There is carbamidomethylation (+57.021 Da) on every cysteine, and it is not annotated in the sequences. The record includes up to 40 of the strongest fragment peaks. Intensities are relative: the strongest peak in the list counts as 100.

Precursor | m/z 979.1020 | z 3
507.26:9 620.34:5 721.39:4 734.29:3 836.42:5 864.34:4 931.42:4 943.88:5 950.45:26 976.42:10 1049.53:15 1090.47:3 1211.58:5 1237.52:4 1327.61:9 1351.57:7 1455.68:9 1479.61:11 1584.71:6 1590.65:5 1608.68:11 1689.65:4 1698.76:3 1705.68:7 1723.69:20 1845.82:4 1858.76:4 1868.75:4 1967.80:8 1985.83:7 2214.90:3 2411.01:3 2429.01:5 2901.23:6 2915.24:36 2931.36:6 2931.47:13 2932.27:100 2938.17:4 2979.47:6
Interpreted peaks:
507.26 → y4
620.34 → y5
721.39 → y6
734.29 → b6
836.42 → y7
943.88 → b15++
950.45 → y8
976.42 → b8
1049.53 → y9
1090.47 → b9
1237.52 → b10
1327.61 → y11
1351.57 → b11
1455.68 → y12
1584.71 → y13
1590.65 → b13-H2O
1608.68 → b13
1698.76 → y14
1705.68 → b14-H2O
1723.69 → b14
1845.82 → y15
1868.75 → b15-H2O
1967.80 → b16-H2O
1985.83 → b16
2214.90 → b18
2411.01 → b20-H2O
2429.01 → b20
Proposed sequence: AKENCMEINFNEQDYVNDTICSLK, 0.99
Modified residues: only the fixed ones | Formula: C122H191N33O45S3 | Mass error: +0.3 ppm | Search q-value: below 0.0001 | From protein: C-type lectin domain-containing protein (LOC116034125, A0A8D0AFU2) | Measured neutral mass: 2934.284 Da | Residues whose order the peaks leave open: A1-M6, E7-I8, C21-K24

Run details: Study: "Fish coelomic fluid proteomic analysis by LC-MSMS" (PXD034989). Digestion enzyme: trypsin. The instrument used was timsTOF Pro.